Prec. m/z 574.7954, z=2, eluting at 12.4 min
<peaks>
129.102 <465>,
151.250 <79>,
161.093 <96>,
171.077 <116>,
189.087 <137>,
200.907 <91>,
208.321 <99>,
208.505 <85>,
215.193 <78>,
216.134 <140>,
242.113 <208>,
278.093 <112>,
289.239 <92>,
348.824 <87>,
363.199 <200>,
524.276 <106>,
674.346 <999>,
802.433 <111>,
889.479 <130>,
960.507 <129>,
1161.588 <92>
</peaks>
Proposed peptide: TSASKPVDTSR, 99%
PTMs: none; Elemental formula: C46H81N15O19; Calculated mass: 1147.5833 Da; Intensity explained: 65%; Backbone bonds with an ion: 6 of 10; Species: Marchantia polymorpha; Residues the ladder does not order: P6-D8, T9-R11
Marked peaks:
<peaks>
129.102 <465> (none),
151.250 <79> (none),
161.093 <96> (a2),
171.077 <116> (b2-H2O),
189.087 <137> (b2),
200.907 <91> (none),
208.321 <99> (none),
208.505 <85> (none),
215.193 <78> (none),
216.134 <140> (SK internal),
242.113 <208> (b3-H2O),
278.093 <112> (none),
289.239 <92> (none),
348.824 <87> (none),
363.199 <200> (y3),
524.276 <106> (y10(2+)),
674.346 <999> (y6),
802.433 <111> (y7),
889.479 <130> (y8),
960.507 <129> (y9),
1161.588 <92> (none)
</peaks>

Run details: Organism: Marchantia polymorpha. Proteolysis: trypsin. For these measurements the instrument was Orbitrap Exploris 480 and fragmentation was done by HCD.